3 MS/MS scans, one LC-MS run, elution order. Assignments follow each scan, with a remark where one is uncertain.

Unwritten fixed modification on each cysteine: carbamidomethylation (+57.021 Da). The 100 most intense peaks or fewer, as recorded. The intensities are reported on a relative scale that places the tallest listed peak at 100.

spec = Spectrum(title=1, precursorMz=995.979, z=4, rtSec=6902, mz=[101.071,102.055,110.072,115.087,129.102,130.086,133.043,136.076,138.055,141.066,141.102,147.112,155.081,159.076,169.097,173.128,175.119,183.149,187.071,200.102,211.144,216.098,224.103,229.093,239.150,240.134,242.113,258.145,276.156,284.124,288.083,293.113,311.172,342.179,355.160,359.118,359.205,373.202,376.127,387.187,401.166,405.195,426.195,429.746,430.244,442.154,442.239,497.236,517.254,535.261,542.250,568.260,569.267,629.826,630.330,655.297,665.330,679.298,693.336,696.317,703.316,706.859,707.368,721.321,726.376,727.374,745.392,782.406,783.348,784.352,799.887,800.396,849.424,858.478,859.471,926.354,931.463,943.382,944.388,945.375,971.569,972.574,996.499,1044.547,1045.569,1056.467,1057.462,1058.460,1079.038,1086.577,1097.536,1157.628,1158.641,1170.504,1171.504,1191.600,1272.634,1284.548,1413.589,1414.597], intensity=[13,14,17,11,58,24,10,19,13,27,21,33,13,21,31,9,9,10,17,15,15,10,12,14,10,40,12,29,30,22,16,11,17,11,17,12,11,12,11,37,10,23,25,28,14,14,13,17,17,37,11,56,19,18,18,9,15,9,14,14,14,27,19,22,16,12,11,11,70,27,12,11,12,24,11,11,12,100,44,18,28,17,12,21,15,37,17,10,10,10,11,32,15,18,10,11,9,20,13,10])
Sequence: ADPAAASHPLLLN[Deamidated]GDATVAQKNPGSVAENNLCSQYEEK 80%; alternatively ADPAAASHPLLLNGDATVAQKN[Deamidated]PGSVAENNLCSQYEEK 15%; alternatively ADPAAASHPLLLNGDATVAQ[Deamidated]KNPGSVAENNLCSQYEEK 5%
Peak annotations, assuming the first: Q immonium (101.07) | E immonium (102.06) | H immonium (110.07) | y1-18 (129.10) | y1-17 (130.09) | C(cam) immonium (133.04) | Y immonium (136.08) | int(PA-28) (141.10) | y1 (147.11) | int(PG) (155.08) | a2 (159.08) | int(PA) (169.10) | int(PL-28) (183.15) | b2 (187.07) | int(AQ) (200.10) | int(PL) (211.14) | int(SQ) (216.10) | int(PGS-18) (224.10) | int(NN) (229.09) | int(PAA) (240.13) | int(PGS) (242.11) | y2-18 (258.15) | y2 (276.16) | b3 (284.12) | int(N[Deamidated]GD) (288.08) | int(YE) (293.11) | int(PAAA) (311.17) | int(NNL) (342.18) | b4 (355.16) | int(N[Deamidated]GDA) (359.12) | int(CSQ) (376.13) | y3-18 (387.19) | int(LN[Deamidated]GD) (401.17) | y3 (405.20) | b5 (426.20) | int(AQKN) (442.24) | b6 (497.24) | int(PAAASH) (535.26) | y4 (568.26) | y4 13C (569.27) | b14^2 (665.33) | y5-17 (679.30) | y5 (696.32) | b8-18 (703.32) | b8 (721.32) | y6 (783.35) | y6 13C (784.35) | b17-18^2 (799.89) | b18-18^2 (849.42) | y7-17 (926.35) | b10 (931.46) | y7 (943.38) | y7 13C (944.39) | b11 (1044.55) | y8 (1056.47) | y8 13C (1057.46) | y8 13C2 (1058.46) | b22^2 (1079.04) | b12 (1157.63) | b12 13C (1158.64) | y9 (1170.50) | y9 13C (1171.50) | b13 (1272.63) | y10 (1284.55) | y11 (1413.59) | y11 13C (1414.60)

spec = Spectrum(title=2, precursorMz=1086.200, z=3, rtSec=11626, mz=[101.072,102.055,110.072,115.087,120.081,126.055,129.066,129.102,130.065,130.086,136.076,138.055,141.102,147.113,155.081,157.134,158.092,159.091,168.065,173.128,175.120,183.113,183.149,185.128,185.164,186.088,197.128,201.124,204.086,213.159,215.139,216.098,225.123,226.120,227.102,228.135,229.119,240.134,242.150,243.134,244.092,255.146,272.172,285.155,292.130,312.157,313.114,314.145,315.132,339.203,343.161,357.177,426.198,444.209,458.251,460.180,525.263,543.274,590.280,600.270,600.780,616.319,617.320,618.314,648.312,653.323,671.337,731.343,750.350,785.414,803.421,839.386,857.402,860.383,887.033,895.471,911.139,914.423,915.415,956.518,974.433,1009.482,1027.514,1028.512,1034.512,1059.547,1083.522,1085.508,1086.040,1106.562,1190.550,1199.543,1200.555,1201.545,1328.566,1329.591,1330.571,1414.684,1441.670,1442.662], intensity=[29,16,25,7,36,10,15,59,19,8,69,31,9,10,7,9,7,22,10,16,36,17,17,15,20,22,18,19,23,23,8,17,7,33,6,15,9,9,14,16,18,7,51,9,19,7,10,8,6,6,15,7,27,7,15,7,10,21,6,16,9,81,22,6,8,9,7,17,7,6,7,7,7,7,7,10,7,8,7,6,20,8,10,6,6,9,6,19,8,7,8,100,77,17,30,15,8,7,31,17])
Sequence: LDNTVQDAGLYQGQVLVIEPQNEDGTWPR picked at isotope +1 55%; alternatively LDNTVQDAGLYQGQ[Deamidated]VLVIEPQNEDGTWPR 20%; alternatively LDNTVQDAGLYQ[Deamidated]GQVLVIEPQNEDGTWPR 15%
Peak annotations, assuming the first: Q immonium (101.07) | E immonium (102.06) | int(AG) (129.07) | Y immonium (136.08) | y1-17 (158.09) | W immonium (159.09) | y1 (175.12) | int(VL-28) (185.16) | int(QG) (186.09) | a2 (201.12) | int(VL) (213.16) | int(IE-28) (215.14) | int(NT) (216.10) | int(IE-18) (225.12) | int(PQ) (226.12) | int(EP) (227.10) | int(VQ) (228.14) | b2 (229.12) | int(AGL) (242.15) | int(IE) (243.13) | int(QD) (244.09) | y2-17 (255.15) | y2 (272.17) | int(GQV) (285.16) | int(YQ) (292.13) | int(QGQ) (314.15) | int(QDA) (315.13) | b3 (343.16) | y6-18^2 (357.18) | b4-18 (426.20) | b4 (444.21) | y3 (458.25) | int(DGTW) (460.18) | b5-18 (525.26) | b5 (543.27) | y10^2 (600.27) | y5 (616.32) | y5 13C (617.32) | b6-18 (653.32) | b6 (671.34) | y6 (731.34) | b8-18 (839.39) | b8 (857.40) | y7 (860.38) | b9 (914.42) | y8 (974.43) | b10-18 (1009.48) | b10 (1027.51) | b10 13C (1028.51) | b11 (1190.55) | y10 (1199.54) | y10 13C (1200.56) | y11 (1328.57) | y12 (1441.67) | y12 13C (1442.66)

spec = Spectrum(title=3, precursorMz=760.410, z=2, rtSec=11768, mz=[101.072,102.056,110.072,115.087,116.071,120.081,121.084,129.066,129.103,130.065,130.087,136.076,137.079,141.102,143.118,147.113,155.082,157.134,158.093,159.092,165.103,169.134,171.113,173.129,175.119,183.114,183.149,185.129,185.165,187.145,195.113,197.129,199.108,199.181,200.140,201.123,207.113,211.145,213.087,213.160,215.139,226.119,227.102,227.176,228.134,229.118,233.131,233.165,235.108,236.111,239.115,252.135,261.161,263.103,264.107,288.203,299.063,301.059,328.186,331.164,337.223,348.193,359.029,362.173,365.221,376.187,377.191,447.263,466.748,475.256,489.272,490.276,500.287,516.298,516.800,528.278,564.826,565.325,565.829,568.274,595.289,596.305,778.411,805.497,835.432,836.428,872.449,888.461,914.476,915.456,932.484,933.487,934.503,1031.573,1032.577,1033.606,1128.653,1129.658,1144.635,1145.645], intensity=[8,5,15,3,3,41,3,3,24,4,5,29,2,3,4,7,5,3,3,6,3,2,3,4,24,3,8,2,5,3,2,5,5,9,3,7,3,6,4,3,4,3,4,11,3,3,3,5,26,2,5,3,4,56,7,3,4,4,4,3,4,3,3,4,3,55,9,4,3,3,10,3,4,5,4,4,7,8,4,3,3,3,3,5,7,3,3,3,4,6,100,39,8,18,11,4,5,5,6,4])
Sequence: DFILVPGPLYTER 99%
Chemical formula: C72H110N16O20
Calculated monoisotopic mass: 1518.8082 Da
Share of listed intensity explained: 65%
Residues whose order the peaks leave open: D1-F2, P8-L9, Y10-E12
Peak annotations: E immonium (102.06) | F immonium (120.08) | F immonium 13C (121.08) | Y immonium (136.08) | Y immonium 13C (137.08) | int(PG) (155.08) | y1-17 (158.09) | int(VP-28) (169.13) | y1 (175.12) | int(PL-28) (183.15) | int(LV-28) (185.17) | int(VP) (197.13) | int(IL-28) (199.18) | int(PL) (211.15) | int(LV) (213.16) | int(IL) (227.18) | int(FI-28) (233.17) | a2 (235.11) | a2 13C (236.11) | int(PGP) (252.14) | int(FI) (261.16) | b2 (263.10) | b2 13C (264.11) | a3 (348.19) | int(PGPL) (365.22) | b3 (376.19) | b3 13C (377.19) | y8^2 (466.75) | int(PLYT) (475.26) | b4 (489.27) | b4 13C (490.28) | y4 (568.27) | y6 (778.41) | y7 (835.43) | y7 13C (836.43) | y8-18 (914.48) | y8-17 (915.46) | y8 (932.48) | y8 13C (933.49) | y10 (1144.64) | y10 13C (1145.65)

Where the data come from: organism=Homo sapiens. The sample: material: peripheral blood mononuclear cells; treatment: inflammatory stimulation plus dexamethasone; extract: cytoplasmic proteins. The protease here was trypsin. The method of fragmentation was HCD.